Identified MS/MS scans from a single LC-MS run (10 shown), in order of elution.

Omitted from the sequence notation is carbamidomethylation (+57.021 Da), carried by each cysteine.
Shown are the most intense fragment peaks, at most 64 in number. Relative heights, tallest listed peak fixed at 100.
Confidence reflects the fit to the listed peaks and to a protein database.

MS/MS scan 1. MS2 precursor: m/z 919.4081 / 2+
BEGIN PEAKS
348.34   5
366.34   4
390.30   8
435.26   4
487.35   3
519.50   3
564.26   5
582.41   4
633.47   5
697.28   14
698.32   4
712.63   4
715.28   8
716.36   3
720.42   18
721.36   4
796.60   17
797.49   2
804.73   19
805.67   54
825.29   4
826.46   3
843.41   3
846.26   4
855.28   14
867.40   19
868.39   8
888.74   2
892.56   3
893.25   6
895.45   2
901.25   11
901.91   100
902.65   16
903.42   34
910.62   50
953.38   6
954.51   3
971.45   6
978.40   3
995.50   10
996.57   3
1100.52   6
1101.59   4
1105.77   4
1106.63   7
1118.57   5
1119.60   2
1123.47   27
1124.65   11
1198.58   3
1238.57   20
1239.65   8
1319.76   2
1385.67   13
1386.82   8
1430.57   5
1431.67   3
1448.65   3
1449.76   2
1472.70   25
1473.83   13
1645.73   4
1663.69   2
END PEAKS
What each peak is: 805.67 is y14 2+, 910.62 is p-H2O 2+, 1123.47 is y10, 1472.70 is y13, 1238.57 is y11, 867.40 is y8, 720.42 is y7, 796.60 is y14-H2O 2+, 855.28 is y15 2+, 697.28 is b6-H2O, 1385.67 is y12, 1473.83 is y13 iso1, 1124.65 is y10 iso1, 995.50 is y9, 715.28 is b6, 1386.82 is y12 iso1, 1239.65 is y11 iso1, 390.30 is y4, 868.39 is y8 iso1, 1100.52 is b9-H2O, 953.38 is b8-H2O, 971.45 is b8, 348.34 is b3-H2O, 633.47 is y6, 1118.57 is b9, 1430.57 is b12-H2O, 582.41 is b5-H2O, 435.26 is b4-H2O, 825.29 is b7-H2O, 366.34 is b3, 721.36 is y7 iso1, 1645.73 is b15-H2O, 1448.65 is b12, 843.41 is b7, 996.57 is y9 iso1, 716.36 is b6 iso1, 978.40 is y9-NH3, 1663.69 is b15, 1449.76 is b12 iso1, 1119.60 is b9 iso1
Proposed sequence: EVHSFDQQFSNESGAR
How sure: very strong, 99%
Alternatives: -
Calculated mass: 1836.8027 Da
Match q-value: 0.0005
Neutral mass: 1836.802 Da
Order not fixed by the main ion series: N11-E12, S13-A15

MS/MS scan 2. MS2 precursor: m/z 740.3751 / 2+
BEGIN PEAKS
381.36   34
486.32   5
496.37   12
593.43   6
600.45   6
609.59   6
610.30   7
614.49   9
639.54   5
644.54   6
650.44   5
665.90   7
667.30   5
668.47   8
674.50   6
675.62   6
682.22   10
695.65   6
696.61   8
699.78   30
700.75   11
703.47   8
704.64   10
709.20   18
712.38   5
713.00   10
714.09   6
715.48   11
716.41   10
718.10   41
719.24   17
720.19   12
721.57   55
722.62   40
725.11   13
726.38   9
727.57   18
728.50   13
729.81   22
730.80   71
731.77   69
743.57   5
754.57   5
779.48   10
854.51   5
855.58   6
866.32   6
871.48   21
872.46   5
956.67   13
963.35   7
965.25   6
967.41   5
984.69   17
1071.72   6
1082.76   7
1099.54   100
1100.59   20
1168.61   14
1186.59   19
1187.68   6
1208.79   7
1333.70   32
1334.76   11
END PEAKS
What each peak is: 1099.54 is b9, 381.36 is y3, 1333.70 is b11, 871.48 is b7, 1100.59 is b9 iso1, 1186.59 is b10, 984.69 is b8, 1168.61 is b10-H2O, 496.37 is y4, 1334.76 is b11 iso1, 715.48 is a6, 614.49 is b5, 726.38 is b6-NH3, 1082.76 is b9-NH3, 1208.79 is y10, 609.59 is y5, 1187.68 is b10 iso1, 872.46 is b7 iso1, 486.32 is b4, 743.57 is b6, 854.51 is b7-NH3, 967.41 is b8-NH3
Proposed sequence: RDITQEQIDSFK
How sure: very strong, 99%
Alternatives: -
Calculated mass: 1478.7365 Da
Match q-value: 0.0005
Neutral mass: 1478.736 Da
Order not fixed by the main ion series: R1-D2, I3-T4

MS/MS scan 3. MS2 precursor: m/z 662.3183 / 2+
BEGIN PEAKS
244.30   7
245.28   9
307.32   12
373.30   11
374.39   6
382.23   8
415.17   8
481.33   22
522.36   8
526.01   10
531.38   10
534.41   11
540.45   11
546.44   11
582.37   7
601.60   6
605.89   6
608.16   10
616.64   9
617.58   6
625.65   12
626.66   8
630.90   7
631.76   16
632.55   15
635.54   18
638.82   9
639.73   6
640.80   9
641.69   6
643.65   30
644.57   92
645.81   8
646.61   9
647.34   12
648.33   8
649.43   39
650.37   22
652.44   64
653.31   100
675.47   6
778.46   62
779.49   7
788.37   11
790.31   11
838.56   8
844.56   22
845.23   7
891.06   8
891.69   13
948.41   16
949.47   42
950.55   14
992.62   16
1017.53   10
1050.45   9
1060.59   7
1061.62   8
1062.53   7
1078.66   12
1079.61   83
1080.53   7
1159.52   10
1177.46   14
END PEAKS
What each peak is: 653.31 is p-H2O 2+, 1079.61 is y9, 778.46 is y6, 649.43 is y5, 650.37 is y5 iso1, 992.62 is y8, 307.32 is y2, 534.41 is y4, 546.44 is b5, 540.45 is y9 2+, 1017.53 is b9, 245.28 is b2, 1061.62 is y9-H2O, 1080.53 is y9 iso1, 779.49 is y6 iso1, 675.47 is b6, 605.89 is y10 2+
Proposed sequence: LMSTLEDQVCK
How sure: very strong, 99%
Alternatives: -
Calculated mass: 1322.6210 Da
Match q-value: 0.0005
Neutral mass: 1322.622 Da
Order not fixed by the main ion series: T4-L5, Q8-V9, C10-K11

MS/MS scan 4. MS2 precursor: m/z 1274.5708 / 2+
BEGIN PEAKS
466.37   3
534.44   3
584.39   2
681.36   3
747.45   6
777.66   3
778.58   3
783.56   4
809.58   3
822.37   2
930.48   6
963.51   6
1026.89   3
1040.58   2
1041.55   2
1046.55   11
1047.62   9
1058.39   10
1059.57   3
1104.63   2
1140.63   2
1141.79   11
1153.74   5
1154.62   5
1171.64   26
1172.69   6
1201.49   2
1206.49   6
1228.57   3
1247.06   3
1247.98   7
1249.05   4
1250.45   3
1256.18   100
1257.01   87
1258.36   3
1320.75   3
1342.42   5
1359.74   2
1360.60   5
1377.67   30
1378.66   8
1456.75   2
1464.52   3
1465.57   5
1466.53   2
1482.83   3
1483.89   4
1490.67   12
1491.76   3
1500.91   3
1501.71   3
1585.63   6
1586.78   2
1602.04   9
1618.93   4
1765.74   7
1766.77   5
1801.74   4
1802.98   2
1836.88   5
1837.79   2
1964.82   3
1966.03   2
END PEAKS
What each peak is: 1377.67 is y13, 1171.64 is b10, 1490.67 is y14, 1058.39 is b9, 1378.66 is y13 iso1, 1765.74 is y16, 747.45 is y7, 930.48 is b8, 1206.49 is y11, 963.51 is y9, 1172.69 is b10 iso1, 1585.63 is b14, 1154.62 is b10-NH3, 1836.88 is y17, 1360.60 is y13-NH3, 1766.77 is y16 iso1, 1618.93 is y15, 1801.74 is b16, 783.56 is b7, 534.44 is y5, 1491.76 is y14 iso1, 1320.75 is y12, 1964.82 is y18, 1059.57 is b9 iso1, 1228.57 is b11, 1837.79 is y17 iso1, 1359.74 is y13-H2O, 1456.75 is b13, 1041.55 is b9-NH3, 584.39 is b5, 1040.58 is b9-H2O, 1586.78 is b14 iso1
Proposed sequence: HSMVEQAFQIGNNESENVNSGEK
How sure: very strong, 99%
Alternatives: -
Calculated mass: 2547.1296 Da
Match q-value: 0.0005
Neutral mass: 2547.127 Da
Order not fixed by the main ion series: H1-E5, S15-E16, N17-V18, N19-K23

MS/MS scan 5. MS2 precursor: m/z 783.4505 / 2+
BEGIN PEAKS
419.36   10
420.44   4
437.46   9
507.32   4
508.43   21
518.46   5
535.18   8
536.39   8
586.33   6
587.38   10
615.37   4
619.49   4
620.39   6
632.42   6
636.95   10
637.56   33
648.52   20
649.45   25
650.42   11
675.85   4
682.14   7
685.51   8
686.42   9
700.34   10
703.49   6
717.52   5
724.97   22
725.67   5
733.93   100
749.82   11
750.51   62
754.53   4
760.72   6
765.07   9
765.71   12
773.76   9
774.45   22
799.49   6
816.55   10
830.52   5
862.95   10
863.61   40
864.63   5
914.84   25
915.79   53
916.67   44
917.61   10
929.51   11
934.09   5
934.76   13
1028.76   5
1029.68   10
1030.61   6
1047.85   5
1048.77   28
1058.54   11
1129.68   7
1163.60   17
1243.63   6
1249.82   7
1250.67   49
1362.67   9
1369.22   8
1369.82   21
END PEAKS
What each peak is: 750.51 is b7, 863.61 is b8, 637.56 is b6, 774.45 is p-H2O 2+, 508.43 is a5, 929.51 is y8, 816.55 is y7, 686.42 is y6-NH3, 536.39 is b5, 685.51 is y6-H2O, 703.49 is y6, 799.49 is y7-NH3, 518.46 is b5-H2O, 864.63 is b8 iso1, 619.49 is b6-H2O
Proposed sequence: MSGLFTIISKDLLK
How sure: strong, 90%
Alternatives: -
Calculated mass: 1564.8899 Da
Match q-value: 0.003
Neutral mass: 1564.886 Da
Order not fixed by the main ion series: M1-F5, S9-K14

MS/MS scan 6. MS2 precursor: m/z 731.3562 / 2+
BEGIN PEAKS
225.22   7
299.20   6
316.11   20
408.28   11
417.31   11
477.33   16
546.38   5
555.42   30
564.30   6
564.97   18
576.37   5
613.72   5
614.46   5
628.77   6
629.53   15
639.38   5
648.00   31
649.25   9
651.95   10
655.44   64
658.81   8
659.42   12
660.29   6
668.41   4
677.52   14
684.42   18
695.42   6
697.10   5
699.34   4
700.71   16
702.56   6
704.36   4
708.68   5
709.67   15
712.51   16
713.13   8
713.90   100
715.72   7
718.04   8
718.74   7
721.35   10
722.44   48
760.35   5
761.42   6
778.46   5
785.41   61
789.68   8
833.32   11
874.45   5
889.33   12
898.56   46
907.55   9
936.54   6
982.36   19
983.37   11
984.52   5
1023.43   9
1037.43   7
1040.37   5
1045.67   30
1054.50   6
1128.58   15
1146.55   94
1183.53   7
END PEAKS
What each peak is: 1146.55 is y9, 785.41 is y6, 722.44 is p-H2O 2+, 898.56 is y7, 555.42 is y4, 1045.67 is y8, 316.11 is b2, 684.42 is y5, 564.97 is y9-H2O 2+, 629.53 is y10-H2O 2+, 1128.58 is y9-H2O, 677.52 is b5, 659.42 is b5-H2O, 417.31 is b3, 408.28 is y3, 907.55 is b7, 1183.53 is b9-H2O, 564.30 is b4, 660.29 is b5-H2O iso1, 1054.50 is b8, 760.35 is b6-H2O, 546.38 is b4-H2O, 778.46 is b6
Proposed sequence: WETFITEFFNK
How sure: very strong, 99%
Alternatives: -
Calculated mass: 1460.6976 Da
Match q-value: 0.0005
Neutral mass: 1460.698 Da
Order not fixed by the main ion series: W1-E2, F9-K11

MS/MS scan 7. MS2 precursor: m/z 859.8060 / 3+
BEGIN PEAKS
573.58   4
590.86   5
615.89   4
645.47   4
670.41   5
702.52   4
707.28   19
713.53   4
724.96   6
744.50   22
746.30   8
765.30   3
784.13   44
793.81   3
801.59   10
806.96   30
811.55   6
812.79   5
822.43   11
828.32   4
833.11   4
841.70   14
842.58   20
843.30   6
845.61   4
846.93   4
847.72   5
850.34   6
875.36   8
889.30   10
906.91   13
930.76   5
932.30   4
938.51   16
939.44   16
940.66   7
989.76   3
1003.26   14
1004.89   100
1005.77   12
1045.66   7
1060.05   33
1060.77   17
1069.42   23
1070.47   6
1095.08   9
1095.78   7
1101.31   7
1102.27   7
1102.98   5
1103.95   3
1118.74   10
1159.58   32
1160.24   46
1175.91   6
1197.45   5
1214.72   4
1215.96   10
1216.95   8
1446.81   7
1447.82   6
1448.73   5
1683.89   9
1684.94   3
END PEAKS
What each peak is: 1004.89 is y17 2+, 784.13 is y20 3+, 1060.05 is b18 2+, 1159.58 is b20 2+, 1069.42 is y9 or y18 2+, 842.58 is y14 2+, 938.51 is y8 or b16 2+, 1003.26 is b17 2+, 906.91 is y15 2+, 822.43 is y21 3+, 889.30 is b15 2+, 801.59 is y7, 1118.74 is y19 2+, 1215.96 is b21 2+, 1095.08 is b19 2+, 1683.89 is y14, 746.30 is y19 3+ or b13-H2O 2+, 1197.45 is y10, 702.52 is y6, 1684.94 is y14 iso1
Proposed sequence: IDLVEPVKPFIEQMHVELAELK
How sure: very strong, 99%
Alternatives: -
Calculated mass: 2576.3924 Da
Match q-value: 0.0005
Neutral mass: 2576.396 Da
Order not fixed by the main ion series: V4-E5, P6-V7, P9-E12, Q13-H15

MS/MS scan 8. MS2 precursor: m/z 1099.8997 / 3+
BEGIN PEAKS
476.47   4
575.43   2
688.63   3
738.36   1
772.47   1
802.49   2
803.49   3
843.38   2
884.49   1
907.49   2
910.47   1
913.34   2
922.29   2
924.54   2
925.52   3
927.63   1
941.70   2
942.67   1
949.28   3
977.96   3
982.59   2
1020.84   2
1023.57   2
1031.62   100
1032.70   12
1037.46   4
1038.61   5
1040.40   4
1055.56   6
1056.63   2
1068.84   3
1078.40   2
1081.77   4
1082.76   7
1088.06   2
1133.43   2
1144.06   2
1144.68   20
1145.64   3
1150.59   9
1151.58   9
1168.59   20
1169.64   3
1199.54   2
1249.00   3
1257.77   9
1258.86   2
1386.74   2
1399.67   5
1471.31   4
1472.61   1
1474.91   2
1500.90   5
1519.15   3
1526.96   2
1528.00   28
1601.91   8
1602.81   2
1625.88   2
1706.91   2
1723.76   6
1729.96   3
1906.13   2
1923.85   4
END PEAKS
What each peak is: 1528.00 is b27 2+, 1144.68 is a10, 1399.67 is y13-NH3, 1471.31 is b26 2+, 1249.00 is y23 2+, 1474.91 is y27 2+, 1526.96 is b13, 802.49 is b6, 1625.88 is b14
Proposed sequence: YWPILEPSVSQLIVQQANEQMATNEAIPK
How sure: strong, 90%
Alternatives: -
Calculated mass: 3296.6751 Da
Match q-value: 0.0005
Neutral mass: 3296.677 Da
Order not fixed by the main ion series: Y1-W2, P3-E6, P7-I13, Q15-A26, P28-K29

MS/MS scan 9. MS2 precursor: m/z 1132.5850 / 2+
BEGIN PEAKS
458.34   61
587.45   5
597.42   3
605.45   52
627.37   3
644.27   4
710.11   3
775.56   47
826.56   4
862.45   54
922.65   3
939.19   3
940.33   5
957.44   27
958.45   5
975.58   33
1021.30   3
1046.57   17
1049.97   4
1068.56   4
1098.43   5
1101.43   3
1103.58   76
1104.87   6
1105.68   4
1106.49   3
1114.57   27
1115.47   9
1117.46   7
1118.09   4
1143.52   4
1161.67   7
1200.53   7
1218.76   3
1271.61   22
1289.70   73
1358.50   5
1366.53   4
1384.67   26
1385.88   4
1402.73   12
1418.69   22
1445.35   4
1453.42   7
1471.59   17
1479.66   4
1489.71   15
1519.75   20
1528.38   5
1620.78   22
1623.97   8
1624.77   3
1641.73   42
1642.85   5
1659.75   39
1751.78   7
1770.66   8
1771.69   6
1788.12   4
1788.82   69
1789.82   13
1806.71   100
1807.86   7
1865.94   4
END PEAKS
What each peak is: 1806.71 is b17, 1103.58 is y11, 1289.70 is y12, 1788.82 is b17-H2O, 458.34 is y4, 862.45 is y8, 605.45 is y5, 775.56 is y7, 1641.73 is b16-H2O, 1659.75 is b16, 975.58 is y9, 957.44 is b9-H2O, 1384.67 is b13-H2O, 1620.78 is y15, 1418.69 is y13, 1271.61 is b12-H2O, 1519.75 is y14, 1471.59 is b14-H2O, 1046.57 is y10, 1489.71 is b14, 1402.73 is b13, 1200.53 is b11-H2O, 1161.67 is b10, 1751.78 is y16, 1807.86 is b17 iso1, 587.45 is y5-H2O, 644.27 is b6, 1143.52 is b10-H2O, 1865.94 is y17, 627.37 is b6-NH3
Proposed sequence: LTIANMTTEWGALSGLFPVDK
How sure: very strong, 99%
Alternatives: -
Calculated mass: 2263.1559 Da
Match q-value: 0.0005
Neutral mass: 2263.155 Da
Order not fixed by the main ion series: L1-A4, G15-L16, P18-K21

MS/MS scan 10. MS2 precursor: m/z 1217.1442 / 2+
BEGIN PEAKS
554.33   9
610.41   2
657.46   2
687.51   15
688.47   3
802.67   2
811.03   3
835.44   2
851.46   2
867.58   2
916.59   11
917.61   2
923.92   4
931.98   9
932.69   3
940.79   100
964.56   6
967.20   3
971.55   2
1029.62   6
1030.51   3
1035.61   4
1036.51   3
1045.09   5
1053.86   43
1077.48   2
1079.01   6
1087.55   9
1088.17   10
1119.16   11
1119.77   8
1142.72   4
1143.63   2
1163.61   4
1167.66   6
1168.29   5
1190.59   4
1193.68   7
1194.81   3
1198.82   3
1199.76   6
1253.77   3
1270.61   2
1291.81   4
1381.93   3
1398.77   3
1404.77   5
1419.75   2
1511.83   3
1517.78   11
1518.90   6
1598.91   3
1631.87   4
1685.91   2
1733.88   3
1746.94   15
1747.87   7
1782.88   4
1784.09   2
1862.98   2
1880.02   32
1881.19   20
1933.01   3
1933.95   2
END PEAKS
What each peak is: 940.79 is y16 2+, 1053.86 is y18 2+, 1880.02 is y16, 1881.19 is y16 iso1, 1746.94 is b16, 687.51 is y5, 916.59 is y7, 1517.78 is b14, 1119.16 is y19 2+, 554.33 is b5, 931.98 is y16-H2O 2+ or y16-NH3 2+, 1747.87 is b16 iso1, 1518.90 is b14 iso1, 1167.66 is y20 2+, 1029.62 is y8, 1404.77 is b13, 1163.61 is b11, 1035.61 is b10, 1631.87 is b15, 1291.81 is b12, 1142.72 is y9, 1511.83 is y12, 1598.91 is y13, 688.47 is y5 iso1, 1933.01 is b17, 1398.77 is y11, 1253.77 is y10-NH3, 1036.51 is b10 iso1, 1030.51 is y8 iso1, 1862.98 is y16-NH3, 1143.63 is y9 iso1, 917.61 is y7 iso1, 1685.91 is y14, 835.44 is b8, 1933.95 is b17 iso1
Proposed sequence: VPMPEPPSSLQQLINDWQLIK
How sure: very strong, 99%
Alternatives: -
Calculated mass: 2432.2774 Da
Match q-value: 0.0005
Neutral mass: 2432.274 Da
Order not fixed by the main ion series: P4-E5, Q18-K21

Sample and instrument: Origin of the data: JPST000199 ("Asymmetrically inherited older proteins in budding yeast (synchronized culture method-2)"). Sample source (organism): Saccharomyces cerevisiae. Experimental condition: run type: fraction series; material: mother cells; time: one synchronized cell cycle from virgin G1 cells; fraction: 4. Protease used: trypsin. Recorded on LTQ Orbitrap. Fragment tolerance: 0.5 m/z.